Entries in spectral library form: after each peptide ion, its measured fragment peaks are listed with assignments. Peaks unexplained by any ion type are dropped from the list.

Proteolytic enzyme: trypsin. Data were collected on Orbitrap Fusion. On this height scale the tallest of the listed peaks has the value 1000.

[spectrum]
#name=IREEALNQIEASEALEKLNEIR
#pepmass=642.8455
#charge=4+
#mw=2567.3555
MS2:
288.202 119 = y2
413.725 73 = b7²⁺
469.242 56 = b8-NH3²⁺
477.754 221 = b8²⁺
528.279 72 = b4
531.288 75 = y4
543.319 113 = y9²⁺
599.315 349 = b5
651.356 178 = y11²⁺
686.876 394 = y12²⁺
712.399 369 = b6
742.393 208 = y13-H2O²⁺
751.397 1000 = y13²⁺
772.467 128 = y6
807.939 447 = y14²⁺
826.441 231 = b7
863.453 76 = y15-NH3²⁺
871.971 69 = y15²⁺
901.511 140 = y7
928.993 54 = y16²⁺
937.474 82 = b8-NH3
954.500 413 = b8
1014.588 82 = y8
P(correct): 99%

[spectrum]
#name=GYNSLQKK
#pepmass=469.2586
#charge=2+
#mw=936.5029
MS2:
129.102 87 = y1-H2O
130.086 44 = y1-NH3
136.075 247 = Y immonium
147.113 93 = y1
193.097 1000 = a2
202.082 36 = int. NS
221.092 173 = b2
242.150 21 = int. LQ
257.161 43 = int. QK
257.197 28 = y2-H2O
275.208 98 = y2
278.114 24 = int. YN
315.166 35 = int. NSL
335.135 36 = b3
350.211 24 = y6-H2O²⁺
350.704 61 = y6-NH3²⁺
359.217 184 = y6²⁺
385.256 39 = y3-H2O
386.242 38 = y3-NH3
403.266 59 = y3
422.167 25 = b4
432.236 35 = y7-NH3²⁺
440.748 78 = y7²⁺
443.226 47 = int. NSLQ
460.253 37 = precursor-H2O²⁺
460.748 83 = precursor-NH3²⁺
516.350 92 = y4
603.382 260 = y5
699.414 37 = y6-H2O
700.400 149 = y6-NH3
717.424 469 = y6
P(correct): 99%

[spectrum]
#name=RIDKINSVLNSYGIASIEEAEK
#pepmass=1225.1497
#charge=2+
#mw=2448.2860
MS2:
347.192 110 = y3
385.220 514 = b3
458.217 83 = y4-H2O
476.234 141 = y4
605.279 291 = y5
740.442 115 = b6
805.396 242 = y7
866.474 87 = b16²⁺
876.429 256 = y8
926.543 122 = b8
1039.627 201 = b9
1046.535 85 = y10
1052.052 209 = b19²⁺
1143.586 185 = b21-NH3²⁺
1152.094 338 = b21²⁺
1153.665 138 = b10
1216.144 477 = precursor-H2O²⁺
1216.636 1000 = precursor-NH3²⁺
1296.623 115 = y12
1403.742 155 = b12
1410.673 97 = y13
1573.867 126 = b14
1574.861 190 = b14+i
1644.914 143 = b15
1645.928 170 = b15+i
1731.925 79 = b16
P(correct): 99%

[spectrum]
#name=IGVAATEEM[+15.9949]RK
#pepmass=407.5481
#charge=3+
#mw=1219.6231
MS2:
129.102 995 = y1-H2O
130.086 128 = y1-NH3
143.117 136 = a2
147.112 284 = y1
155.081 257 = int. AT-H2O
157.097 312 = int. GV
171.112 275 = b2
173.092 116 = int. AT
228.134 402 = int. GVA
373.194 119 = y6-CH4SO²⁺
405.195 320 = y6²⁺
440.713 512 = y7²⁺
444.233 305 = y8-CH4SO²⁺
467.230 213 = y8-H2O²⁺
476.232 1000 = y8²⁺
522.277 413 = y10-CH4SO²⁺
525.768 212 = y9²⁺
554.277 945 = y10²⁺
579.291 207 = y4
644.338 144 = y5-CH4SO
708.337 191 = y5
745.385 300 = y6-CH4SO
809.381 426 = y6
816.421 221 = y7-CH4SO
880.419 281 = y7
887.458 243 = y8-CH4SO
951.455 253 = y8
P(correct): 99%

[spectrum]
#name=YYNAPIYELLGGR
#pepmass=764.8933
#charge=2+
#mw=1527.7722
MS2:
136.075 630 = Y immonium
158.092 84 = y1-NH3
289.160 85 = y3
299.139 360 = a2
327.133 212 = b2
349.149 89 = int. YNA
441.176 260 = b3
509.285 136 = y9²⁺
515.332 91 = y5
644.371 93 = y6
807.426 244 = y7
920.500 97 = y8
1017.568 1000 = y9
1088.601 228 = y10
1202.641 185 = y11
P(correct): 99%